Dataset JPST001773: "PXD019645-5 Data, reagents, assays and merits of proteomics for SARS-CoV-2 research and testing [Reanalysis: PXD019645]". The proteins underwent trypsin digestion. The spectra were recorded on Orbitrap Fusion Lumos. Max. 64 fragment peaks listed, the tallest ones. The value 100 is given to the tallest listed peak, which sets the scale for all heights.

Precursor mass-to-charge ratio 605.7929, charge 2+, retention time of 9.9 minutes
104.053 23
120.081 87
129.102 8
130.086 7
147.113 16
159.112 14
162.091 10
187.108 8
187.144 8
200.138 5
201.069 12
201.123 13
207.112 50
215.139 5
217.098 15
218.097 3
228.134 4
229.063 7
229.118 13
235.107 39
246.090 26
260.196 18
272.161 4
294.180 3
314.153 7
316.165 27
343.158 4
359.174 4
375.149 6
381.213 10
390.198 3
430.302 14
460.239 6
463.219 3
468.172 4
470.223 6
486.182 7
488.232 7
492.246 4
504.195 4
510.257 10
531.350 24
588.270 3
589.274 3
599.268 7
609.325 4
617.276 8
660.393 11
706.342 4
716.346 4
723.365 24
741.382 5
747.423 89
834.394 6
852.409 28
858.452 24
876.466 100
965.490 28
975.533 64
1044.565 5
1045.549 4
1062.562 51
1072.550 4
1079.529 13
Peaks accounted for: y1 (147.113); y2 (294.180); y3 (381.213); y4 (510.257); y5 (609.325); y6 (723.365); y7 (852.409); y8 (965.490); y9 (1079.529); b2 (246.090); b3 (359.174); y1-H2O (129.102); y1-NH3 (130.086); y4-H2O (492.246); y6-NH3 (706.342); y7-H2O (834.394); b2-NH3 (229.063); a2 (218.097); int(ENV) (343.158); int(VESF) (463.219); imm(M) (104.053); imm(F) (120.081)
Match: MNLENVESFK
Probability correct: 99%
Modifications: none | Mass error: +1.1 ppm | Cleavages seen: 9 of 9 | Neutral mass: 1209.571 Da | Order not fixed by the main ion series: none